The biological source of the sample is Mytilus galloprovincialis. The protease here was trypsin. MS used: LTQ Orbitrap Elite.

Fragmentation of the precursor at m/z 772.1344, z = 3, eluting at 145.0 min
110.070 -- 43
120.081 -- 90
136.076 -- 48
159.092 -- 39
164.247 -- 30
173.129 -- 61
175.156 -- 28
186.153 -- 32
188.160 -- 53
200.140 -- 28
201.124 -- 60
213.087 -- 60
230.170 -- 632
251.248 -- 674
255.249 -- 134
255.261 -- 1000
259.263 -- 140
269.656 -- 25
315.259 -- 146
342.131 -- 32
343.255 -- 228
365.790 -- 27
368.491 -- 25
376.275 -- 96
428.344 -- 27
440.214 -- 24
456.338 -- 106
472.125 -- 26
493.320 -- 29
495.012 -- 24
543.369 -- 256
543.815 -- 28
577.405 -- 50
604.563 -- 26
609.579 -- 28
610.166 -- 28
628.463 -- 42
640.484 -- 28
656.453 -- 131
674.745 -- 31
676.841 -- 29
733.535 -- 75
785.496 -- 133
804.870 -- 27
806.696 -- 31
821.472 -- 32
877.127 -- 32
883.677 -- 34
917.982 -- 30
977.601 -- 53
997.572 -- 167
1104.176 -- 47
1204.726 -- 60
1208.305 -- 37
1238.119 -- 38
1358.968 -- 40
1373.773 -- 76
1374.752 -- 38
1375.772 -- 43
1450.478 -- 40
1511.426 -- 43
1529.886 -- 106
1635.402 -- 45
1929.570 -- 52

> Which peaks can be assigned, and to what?
376.275: y1, 733.535: y2, 977.601: y4, 1204.726: y6, 1529.886: y9, 343.255: b1, 456.338: b2, 543.369: b3, 656.453: b4, 785.496: b5, 997.572: b7, 315.259: a1, 428.344: a2, 628.463: a4, 342.131: internal EPD, 440.214: internal PDIN, 230.170: whole tag

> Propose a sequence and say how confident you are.
(tmt)-LLSIEPDINLEDK(tmt)K(tmt) - high, 99%

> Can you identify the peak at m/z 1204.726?
The ion y6 gives the peak at m/z 1204.726; it corresponds to the last 6 residues (NLEDKK), charge 1+.

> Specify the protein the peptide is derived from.
Poly [ADP-ribose] polymerase (MGAL_10B032600, A0A8B6CYA7), residues 73 to 86.

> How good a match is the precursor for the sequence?
The error is +2.1 ppm, given a calculated m/z of 772.1327.

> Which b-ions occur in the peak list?
b1, b2, b3, b4, b5 and b7.